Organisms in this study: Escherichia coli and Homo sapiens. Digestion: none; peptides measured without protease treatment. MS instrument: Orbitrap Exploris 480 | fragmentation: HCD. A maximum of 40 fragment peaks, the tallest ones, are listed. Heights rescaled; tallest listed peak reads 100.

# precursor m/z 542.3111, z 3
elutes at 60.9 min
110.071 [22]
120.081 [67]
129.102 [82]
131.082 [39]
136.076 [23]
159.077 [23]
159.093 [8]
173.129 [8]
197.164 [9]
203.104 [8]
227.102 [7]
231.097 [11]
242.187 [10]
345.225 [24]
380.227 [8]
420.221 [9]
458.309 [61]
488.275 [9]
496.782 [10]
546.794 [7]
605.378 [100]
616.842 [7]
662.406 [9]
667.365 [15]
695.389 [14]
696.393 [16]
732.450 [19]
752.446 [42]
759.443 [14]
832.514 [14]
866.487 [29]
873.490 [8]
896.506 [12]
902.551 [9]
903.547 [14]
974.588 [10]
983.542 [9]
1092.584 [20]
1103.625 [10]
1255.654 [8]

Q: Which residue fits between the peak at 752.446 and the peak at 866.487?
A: The step is 114.041; asparagine (N) has residue mass 114.043 and matches it.

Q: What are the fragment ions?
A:
120.081,imm(F)
136.076,imm(Y)
227.102,int(PE)
242.187,b2
345.225,y3
380.227,b6 2+
458.309,y4
546.794,y9 2+
605.378,y5
752.446,y6
759.443,b6
866.487,y7
873.490,b7
1092.584,y9
1255.654,y10

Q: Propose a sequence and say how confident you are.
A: {"KIKYPENFFLLRG": "99%"}

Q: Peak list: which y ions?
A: y3, y4, y5, y6, y7, y9 and y10.

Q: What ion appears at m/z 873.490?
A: Ion b7 is the peak at m/z 873.490: the first 7 residues (KIKYPEN), charge 1+.

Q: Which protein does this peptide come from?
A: Serine/threonine-protein phosphatase PP1-alpha catalytic subunit (PPP1CA, P62136, Homo sapiens), residues 111 to 123; number of other genes with the same peptide: 2.

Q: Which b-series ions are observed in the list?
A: b2, b6 and b7.